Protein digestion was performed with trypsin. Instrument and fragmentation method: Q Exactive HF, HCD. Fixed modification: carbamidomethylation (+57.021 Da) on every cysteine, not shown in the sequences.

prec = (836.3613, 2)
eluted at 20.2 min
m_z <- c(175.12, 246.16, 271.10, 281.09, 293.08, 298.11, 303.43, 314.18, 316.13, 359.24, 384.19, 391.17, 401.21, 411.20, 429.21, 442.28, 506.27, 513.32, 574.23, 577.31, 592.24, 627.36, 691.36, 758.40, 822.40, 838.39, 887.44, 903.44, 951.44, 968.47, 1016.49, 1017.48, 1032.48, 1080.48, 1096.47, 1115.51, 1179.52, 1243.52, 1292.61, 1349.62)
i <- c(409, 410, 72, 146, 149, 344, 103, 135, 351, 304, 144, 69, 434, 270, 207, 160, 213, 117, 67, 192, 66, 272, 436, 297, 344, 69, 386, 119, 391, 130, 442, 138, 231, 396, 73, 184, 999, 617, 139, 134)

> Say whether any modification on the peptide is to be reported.
Yes. What should be reported: dioxidation on M7 and oxidation on M13.

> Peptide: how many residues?
The peptide is 16 residues long.

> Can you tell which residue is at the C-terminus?
Arginine, symbol R.

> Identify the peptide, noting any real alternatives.
SGGGGLM(+31.99)EEMNAM(+15.99)LAR (fairly confident, 90%)

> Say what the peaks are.
y1 = 175.12; y2 = 246.16; int. M(+31.99)E = 293.08; b5-H2O = 298.11; b5 = 316.13; y3 = 359.24; int. GGLM(+31.99) = 391.17; a6 = 401.21; b6-H2O = 411.20; b6 = 429.21; y4-CH4SO = 442.28; y4 = 506.27; y5-CH4SO = 513.32; b7-H2O = 574.23; y5 = 577.31; b7 = 592.24; y6-CH4SO = 627.36; y6 = 691.36; y7-CH4SO = 758.40; y7 = 822.40; y8-CH4SO = 887.44; y8 = 951.44; y9-CH4SO = 1016.49; y9 = 1080.48; y10-CH4SO = 1179.52; y10 = 1243.52; y11-CH4SO = 1292.61; y12-CH4SO = 1349.62

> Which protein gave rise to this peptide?
Vasodilator-stimulated phosphoprotein (VASP, P50552), residues 258 to 273.